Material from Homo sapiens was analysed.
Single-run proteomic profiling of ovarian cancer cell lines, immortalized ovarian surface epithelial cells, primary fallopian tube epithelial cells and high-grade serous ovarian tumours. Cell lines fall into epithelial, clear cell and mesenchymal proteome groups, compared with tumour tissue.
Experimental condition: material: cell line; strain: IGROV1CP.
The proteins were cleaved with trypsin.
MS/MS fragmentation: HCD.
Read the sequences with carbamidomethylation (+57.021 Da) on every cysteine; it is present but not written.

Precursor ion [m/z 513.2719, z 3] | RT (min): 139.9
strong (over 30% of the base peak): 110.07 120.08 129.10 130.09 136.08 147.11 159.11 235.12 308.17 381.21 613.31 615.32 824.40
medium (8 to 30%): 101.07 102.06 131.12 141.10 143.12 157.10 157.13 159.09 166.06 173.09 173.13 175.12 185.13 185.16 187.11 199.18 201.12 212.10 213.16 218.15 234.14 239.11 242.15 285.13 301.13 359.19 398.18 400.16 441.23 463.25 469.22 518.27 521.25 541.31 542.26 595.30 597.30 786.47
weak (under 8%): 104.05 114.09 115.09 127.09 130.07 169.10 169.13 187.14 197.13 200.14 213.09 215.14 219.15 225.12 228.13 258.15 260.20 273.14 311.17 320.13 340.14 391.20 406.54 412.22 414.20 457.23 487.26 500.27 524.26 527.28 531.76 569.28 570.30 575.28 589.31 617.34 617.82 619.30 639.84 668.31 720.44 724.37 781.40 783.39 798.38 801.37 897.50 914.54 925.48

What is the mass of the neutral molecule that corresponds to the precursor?
Mass (neutral) 1536.794 Da, computed as (m/z − 1.00728) × 3.

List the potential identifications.
(carb)-LFHTAPNVPHYAK
Match probability: 0.99
Also possible: none

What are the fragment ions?
615.32 [y5] | 110.07 [imm(H)] | 120.08 [imm(F)] | 129.10 [a1] | 235.12 [internal PH] | 147.11 [y1] | 613.31 [b5] | 136.08 [imm(Y)] | 824.40 [b7] | 308.17 [y5++] | 130.09 [y1-NH3] | 381.21 [y3] | 595.30 [b5-H2O] | 518.27 [y4] | 212.10 [internal PN] | 463.25 [y8++] | 157.10 [b1] | 441.23 [b3] | 469.22 [internal PHYA] | 285.13 [internal FH] | 201.12 [y2-NH3] | 218.15 [y2] | 398.18 [internal PHY] | 301.13 [internal HY] | 141.10 [internal AP-CO] | 173.09 [internal TA] | 239.11 [internal HT] | 169.10 [internal AP] | 925.48 [y8] | 412.22 [y11+++] | 273.14 [internal HY-CO] | 524.26 [b4-H2O] | 311.17 [internal PNV] | 197.13 [internal VP] | 200.14 [y2-H2O] | 617.82 [y11++] | 169.13 [internal VP-CO]